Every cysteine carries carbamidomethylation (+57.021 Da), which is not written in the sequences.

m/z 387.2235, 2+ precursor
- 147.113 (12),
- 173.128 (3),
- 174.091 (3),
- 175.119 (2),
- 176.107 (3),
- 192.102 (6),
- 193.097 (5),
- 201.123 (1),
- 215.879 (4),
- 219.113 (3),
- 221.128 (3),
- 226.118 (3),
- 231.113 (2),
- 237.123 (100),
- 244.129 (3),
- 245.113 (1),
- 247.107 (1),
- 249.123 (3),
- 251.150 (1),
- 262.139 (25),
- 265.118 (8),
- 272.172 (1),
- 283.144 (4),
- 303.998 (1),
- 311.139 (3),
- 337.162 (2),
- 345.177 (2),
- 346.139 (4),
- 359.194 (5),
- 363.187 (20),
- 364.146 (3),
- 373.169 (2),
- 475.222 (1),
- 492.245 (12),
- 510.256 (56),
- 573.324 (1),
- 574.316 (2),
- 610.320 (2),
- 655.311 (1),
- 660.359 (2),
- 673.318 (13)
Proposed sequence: LSTLPDK
Estimated confidence: probable
Alternative assignments: SITLPDK - unlikely
The evidence is split between these peptides.
Elemental formula: C34H60N8O12; Bonds covered: 5 of 6; From protein: Unconventional prefoldin RPB5 interactor (URI1, Q3B7M7); Taxon: Bos taurus; Observed mass: 772.432 Da
Peak labels (best match): 147.11 [y1], 173.13 [a2], 201.12 [b2], 244.13 [y2-H2O], 245.11 [y2-NH3], 262.14 [y2], 359.19 [y3], 573.32 [y5], 660.36 [y6]

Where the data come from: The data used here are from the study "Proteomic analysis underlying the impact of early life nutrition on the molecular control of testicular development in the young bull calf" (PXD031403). Derived from Bos taurus. Recorded for this sample: material: testes parenchyma. Proteins were subjected to digestion with trypsin. The fragmentation method was HCD, and the measurements were made on Q Exactive.